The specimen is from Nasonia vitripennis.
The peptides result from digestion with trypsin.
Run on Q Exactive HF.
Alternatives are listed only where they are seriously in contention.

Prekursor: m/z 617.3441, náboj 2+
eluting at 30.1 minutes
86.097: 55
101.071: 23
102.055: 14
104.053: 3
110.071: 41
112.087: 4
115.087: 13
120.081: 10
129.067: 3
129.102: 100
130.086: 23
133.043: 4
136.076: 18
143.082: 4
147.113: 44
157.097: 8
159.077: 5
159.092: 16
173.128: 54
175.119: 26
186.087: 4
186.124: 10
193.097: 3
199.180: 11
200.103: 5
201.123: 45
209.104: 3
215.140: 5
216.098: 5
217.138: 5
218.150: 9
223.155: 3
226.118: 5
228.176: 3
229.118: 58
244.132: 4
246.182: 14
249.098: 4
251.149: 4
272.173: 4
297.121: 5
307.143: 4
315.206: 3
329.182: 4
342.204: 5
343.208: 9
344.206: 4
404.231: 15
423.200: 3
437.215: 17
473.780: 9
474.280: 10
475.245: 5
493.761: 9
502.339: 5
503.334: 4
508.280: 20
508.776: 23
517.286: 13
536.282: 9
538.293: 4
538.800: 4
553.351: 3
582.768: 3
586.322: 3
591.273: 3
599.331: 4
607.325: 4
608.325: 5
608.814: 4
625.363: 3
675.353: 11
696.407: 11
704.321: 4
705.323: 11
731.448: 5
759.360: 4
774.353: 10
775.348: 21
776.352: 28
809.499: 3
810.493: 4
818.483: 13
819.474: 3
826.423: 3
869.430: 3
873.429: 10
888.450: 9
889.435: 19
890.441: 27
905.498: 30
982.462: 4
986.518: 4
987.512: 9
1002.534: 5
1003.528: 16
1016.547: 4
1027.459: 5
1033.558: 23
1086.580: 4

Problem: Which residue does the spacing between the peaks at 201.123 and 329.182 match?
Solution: Delta = 128.059; match: glutamine (Q) (residue mass 128.059).

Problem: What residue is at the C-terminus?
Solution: Lysine, symbol K.

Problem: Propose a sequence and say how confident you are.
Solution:
  TVQSSIDSLRK (confidence 99%)

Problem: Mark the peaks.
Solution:
mz,ion
86.097,immonium L/I
101.071,immonium Q
112.087,immonium R-NH3
129.102,y1-H2O
130.086,y1-NH3
147.113,y1
173.128,a2
201.123,b2
329.182,b3
503.334,y4
508.280,y9-H2O^2+
508.776,y9-NH3^2+
517.286,y9^2+
731.448,y6
818.483,y7
905.498,y8
1016.547,y9-NH3
1033.558,y9

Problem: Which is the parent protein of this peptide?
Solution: C3H1-type domain-containing protein (100115800, A0A7M7ITN3), residues 758 to 768.